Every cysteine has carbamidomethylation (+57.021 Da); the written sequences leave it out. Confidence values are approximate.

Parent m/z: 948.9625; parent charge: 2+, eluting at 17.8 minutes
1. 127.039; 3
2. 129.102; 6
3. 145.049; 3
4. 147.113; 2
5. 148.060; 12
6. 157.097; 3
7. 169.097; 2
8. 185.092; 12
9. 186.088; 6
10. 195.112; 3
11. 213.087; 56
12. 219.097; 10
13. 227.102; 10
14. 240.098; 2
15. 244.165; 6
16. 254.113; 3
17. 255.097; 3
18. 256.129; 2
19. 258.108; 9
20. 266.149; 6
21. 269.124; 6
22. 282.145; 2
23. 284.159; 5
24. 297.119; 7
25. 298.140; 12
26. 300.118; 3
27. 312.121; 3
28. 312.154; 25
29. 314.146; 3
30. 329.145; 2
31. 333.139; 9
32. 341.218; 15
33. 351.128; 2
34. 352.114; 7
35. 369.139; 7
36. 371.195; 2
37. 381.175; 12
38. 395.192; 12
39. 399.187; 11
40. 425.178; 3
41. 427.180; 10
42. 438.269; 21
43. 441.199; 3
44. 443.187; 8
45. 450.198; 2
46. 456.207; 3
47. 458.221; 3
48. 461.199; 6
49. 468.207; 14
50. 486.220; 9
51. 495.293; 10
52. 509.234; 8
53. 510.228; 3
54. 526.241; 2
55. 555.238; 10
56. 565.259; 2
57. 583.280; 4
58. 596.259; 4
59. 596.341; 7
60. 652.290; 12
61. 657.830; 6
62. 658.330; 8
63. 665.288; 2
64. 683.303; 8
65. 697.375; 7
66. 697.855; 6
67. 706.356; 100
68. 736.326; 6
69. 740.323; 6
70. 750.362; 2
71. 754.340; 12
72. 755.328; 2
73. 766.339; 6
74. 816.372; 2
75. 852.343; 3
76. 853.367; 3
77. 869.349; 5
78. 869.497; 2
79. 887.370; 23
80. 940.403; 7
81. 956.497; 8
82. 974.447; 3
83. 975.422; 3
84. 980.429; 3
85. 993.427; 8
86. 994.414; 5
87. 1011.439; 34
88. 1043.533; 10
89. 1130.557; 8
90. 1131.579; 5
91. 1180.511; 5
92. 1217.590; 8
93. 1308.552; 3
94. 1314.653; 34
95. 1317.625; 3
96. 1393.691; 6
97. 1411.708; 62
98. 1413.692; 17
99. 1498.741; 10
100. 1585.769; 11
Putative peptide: PDVSSPPSSSSTATTGPPPK, probability 0.99
Mods: none; Formula: C80H129N21O32; Precursor mass error: -0.4 ppm; Intensity explained: 55%; Cleavages seen: 15 of 19; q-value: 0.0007; Protein match: Glucocorticoid receptor (NR3C1, P04150); Protein positions: 400-419; Taxon: Homo sapiens; Order not shown by the fragments: P1-D2, S11-T14
Peak labels: y15 2+ = 706.356, y15 = 1411.708, b2 = 213.087, y14 = 1314.653, b3 = 312.154, y4 = 438.269, y3 = 341.218, b5-H2O = 468.207, b4-H2O = 381.175, a2 = 185.092, b4 = 399.187, y17 = 1585.769, y11 = 1043.533, y16 = 1498.741, y5 = 495.293, b5 = 486.220, y12 = 1130.557, y10 = 956.497, y13 = 1217.590, y14 2+ isotope = 658.330, y6 = 596.341, y14 2+ = 657.830, y1-H2O = 129.102, y15-H2O = 1393.691, y2 = 244.165, a3 = 284.159, b6 = 583.280, int(PPSSS) = 456.207, int(PP) = 195.112, a5 = 458.221, int(SPP) = 282.145, b6-H2O = 565.259, int(TGP) = 256.129, a4 = 371.195, y1 = 147.113

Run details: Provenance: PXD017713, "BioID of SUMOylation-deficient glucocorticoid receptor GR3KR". The sample was sourced from Homo sapiens. Sample details: strain: Flp-In 293 T-REx; material: cells; genotype: BirA*-GR3KR SUMOylation-deficient glucocorticoid receptor (K277,293,703R), tetracycline-inducible; treatment: vehicle (ethanol); time: 6 h; extract: Strep-Tactin biotin pull-down. Proteins were digested with trypsin. The spectra come from LTQ Orbitrap Elite, and fragmentation was by HCD.